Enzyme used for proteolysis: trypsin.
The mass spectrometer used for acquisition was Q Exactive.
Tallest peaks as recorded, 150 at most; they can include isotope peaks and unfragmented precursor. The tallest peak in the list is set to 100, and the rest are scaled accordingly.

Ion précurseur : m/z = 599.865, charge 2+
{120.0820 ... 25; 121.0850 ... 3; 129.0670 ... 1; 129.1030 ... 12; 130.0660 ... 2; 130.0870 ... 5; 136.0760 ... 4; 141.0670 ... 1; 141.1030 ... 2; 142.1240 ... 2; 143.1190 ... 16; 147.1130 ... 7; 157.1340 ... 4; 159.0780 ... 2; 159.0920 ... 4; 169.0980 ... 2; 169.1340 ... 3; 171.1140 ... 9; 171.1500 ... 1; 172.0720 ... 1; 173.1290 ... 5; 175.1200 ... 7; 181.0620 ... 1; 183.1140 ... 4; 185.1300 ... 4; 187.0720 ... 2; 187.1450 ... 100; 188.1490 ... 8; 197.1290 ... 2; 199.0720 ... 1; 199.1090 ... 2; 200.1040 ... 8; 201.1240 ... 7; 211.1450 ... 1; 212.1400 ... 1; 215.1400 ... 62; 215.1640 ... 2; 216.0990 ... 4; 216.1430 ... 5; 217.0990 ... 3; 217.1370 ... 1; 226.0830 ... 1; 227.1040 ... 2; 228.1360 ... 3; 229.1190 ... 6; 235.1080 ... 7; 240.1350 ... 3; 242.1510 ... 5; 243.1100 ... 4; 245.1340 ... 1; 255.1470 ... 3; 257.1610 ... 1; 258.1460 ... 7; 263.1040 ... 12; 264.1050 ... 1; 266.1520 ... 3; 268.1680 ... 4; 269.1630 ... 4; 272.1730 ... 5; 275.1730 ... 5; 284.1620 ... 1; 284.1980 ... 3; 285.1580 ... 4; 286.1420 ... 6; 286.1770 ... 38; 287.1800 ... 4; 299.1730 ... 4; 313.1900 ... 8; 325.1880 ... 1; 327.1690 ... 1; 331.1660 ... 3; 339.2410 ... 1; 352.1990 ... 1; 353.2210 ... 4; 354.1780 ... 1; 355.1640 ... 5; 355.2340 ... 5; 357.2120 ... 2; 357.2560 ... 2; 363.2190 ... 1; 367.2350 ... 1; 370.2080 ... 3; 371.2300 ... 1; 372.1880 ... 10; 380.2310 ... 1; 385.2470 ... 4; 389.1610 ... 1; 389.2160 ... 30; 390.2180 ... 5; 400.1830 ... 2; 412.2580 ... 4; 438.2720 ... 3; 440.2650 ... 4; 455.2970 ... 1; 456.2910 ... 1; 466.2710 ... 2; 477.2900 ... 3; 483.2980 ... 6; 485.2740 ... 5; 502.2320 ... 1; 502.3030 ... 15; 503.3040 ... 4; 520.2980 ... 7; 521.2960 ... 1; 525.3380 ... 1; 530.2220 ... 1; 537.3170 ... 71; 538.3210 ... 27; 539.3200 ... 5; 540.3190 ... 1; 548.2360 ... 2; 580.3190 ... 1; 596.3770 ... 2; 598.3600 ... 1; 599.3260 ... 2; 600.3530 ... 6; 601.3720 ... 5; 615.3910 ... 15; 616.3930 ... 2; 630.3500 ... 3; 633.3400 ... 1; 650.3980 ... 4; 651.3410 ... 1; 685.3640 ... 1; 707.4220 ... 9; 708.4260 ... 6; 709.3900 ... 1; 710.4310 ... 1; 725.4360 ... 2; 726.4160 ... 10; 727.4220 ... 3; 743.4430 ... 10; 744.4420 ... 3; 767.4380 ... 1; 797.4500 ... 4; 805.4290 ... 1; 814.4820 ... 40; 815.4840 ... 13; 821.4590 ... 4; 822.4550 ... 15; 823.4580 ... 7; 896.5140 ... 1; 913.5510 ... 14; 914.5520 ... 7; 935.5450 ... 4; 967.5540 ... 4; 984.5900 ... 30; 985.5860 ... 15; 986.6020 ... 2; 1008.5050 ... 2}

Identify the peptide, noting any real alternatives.
TLAVAQLINQK
Certainty: 99%

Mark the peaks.
147.11 y1, 275.17 y2, 389.22 y3, 502.30 y4, 615.39 y5, 743.44 y6, 814.48 y7, 913.55 y8, 984.59 y9, 215.14 b2, 286.18 b3, 385.25 b4, 129.10 y1-H2O, 130.09 y1-NH3, 257.16 y2-H2O, 258.15 y2-NH3, 372.19 y3-NH3, 485.27 y4-NH3, 726.42 y6-NH3, 797.45 y7-NH3, 967.55 y9-NH3, 197.13 b2-H2O, 268.17 b3-H2O, 367.24 b4-H2O, 438.27 b5-H2O, 187.15 a2, 143.12 AV-CO internal, 157.13 LA-CO internal, 171.11 AV internal, 185.13 LA internal, 200.10 AQ internal, 228.14 IN internal, 242.15 QL internal, 243.11 NQ internal, 284.20 LAV internal, 299.17 VAQ internal, 313.19 AQL internal, 355.23 QLI internal, 370.21 AVAQ internal, 412.26 VAQL internal, 188.15 a2 M+1, 216.14 b2 M+1, 287.18 b3 M+1, 390.22 y3 M+1, 503.30 y4 M+1, 616.39 y5 M+1, 727.42 y6-NH3 M+1, 744.44 y6 M+1, 815.48 y7 M+1, 914.55 y8 M+1, 985.59 y9 M+1

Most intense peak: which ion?
It is a2 at m/z 187.1450: the first 2 residues (TL), charge 1+, minus CO.